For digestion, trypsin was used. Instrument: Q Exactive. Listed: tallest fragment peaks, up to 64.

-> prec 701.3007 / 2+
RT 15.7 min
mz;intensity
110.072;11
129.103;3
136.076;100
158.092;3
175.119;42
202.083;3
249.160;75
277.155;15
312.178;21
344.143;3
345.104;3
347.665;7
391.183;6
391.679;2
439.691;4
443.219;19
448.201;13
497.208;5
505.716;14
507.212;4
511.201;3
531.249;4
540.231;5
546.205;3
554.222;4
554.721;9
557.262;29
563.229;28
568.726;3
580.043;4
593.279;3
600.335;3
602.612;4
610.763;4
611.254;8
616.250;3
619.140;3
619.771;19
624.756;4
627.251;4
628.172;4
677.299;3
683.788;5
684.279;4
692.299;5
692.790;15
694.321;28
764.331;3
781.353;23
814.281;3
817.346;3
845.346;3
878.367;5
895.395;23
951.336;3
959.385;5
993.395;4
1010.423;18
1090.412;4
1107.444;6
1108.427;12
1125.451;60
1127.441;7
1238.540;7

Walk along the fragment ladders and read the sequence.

The precursor is at m/z 701.3007, its charge is 2+, and its neutral mass is 1400.587 Da.

y ladder from the C-terminus, baseline water + proton = 19.018:
y1 175.119: +156.101 = R
y2 312.178: +137.059 = H
y3 443.219: +131.041 = M
y4 557.262: +114.043 = N
y5 694.321: +137.059 = H
y6 781.353: +87.032 = S
y7 895.395: +114.042 = N
y8 1010.423: +115.028 = D
y9 1125.451: +115.028 = D
y10 1238.540: +113.089 = L/I
Whole peptide (MH+) minus the last y ion: 163.05 = Y

Beginning at a proton (1.007), read the b ions from the N-terminus:
b2 277.155: +276.148 = a gap that may be L/I + Y (this step gives no order)
b4 507.212: +230.057 = possibly D + D
b(n) 845.346: +338.134 = an open gap
b(n) 959.385: +114.039 = N
Last b -> MH+ - H2O (whole peptide): 424.20 = an open gap

YLDDNSHNMHR, calculated mass 1400.589 Da, is the peptide that was matched. Note that the steps do not separate L from I.

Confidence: 99%
Assigned peaks: 110.072 [immonium H], 136.076 [immonium Y], 158.092 [y1-17], 175.119 [y1], 202.083 [internal NS], 249.160 [a2], 277.155 [b2], 312.178 [y2], 344.143 [internal LDD], 345.104 [internal DDN], 347.665 [y5^2], 391.183 [y6^2], 439.691 [y7-17^2], 443.219 [y3], 448.201 [y7^2], 505.716 [y8^2], 507.212 [b4], 540.231 [y4-17], 554.222 [y9-18^2], 554.721 [y9-17^2], 557.262 [y4], 563.229 [y9^2], 610.763 [y10-18^2], 611.254 [y10-17^2], 619.771 [y10^2], 677.299 [y5-17], 692.299 [parent-18^2], 692.790 [parent-17^2], 694.321 [y5], 764.331 [y6-17], 781.353 [y6], 817.346 [a7], 845.346 [b7], 878.367 [y7-17], 895.395 [y7], 959.385 [b8], 993.395 [y8-17], 1010.423 [y8], 1107.444 [y9-18], 1108.427 [y9-17], 1125.451 [y9], 1238.540 [y10]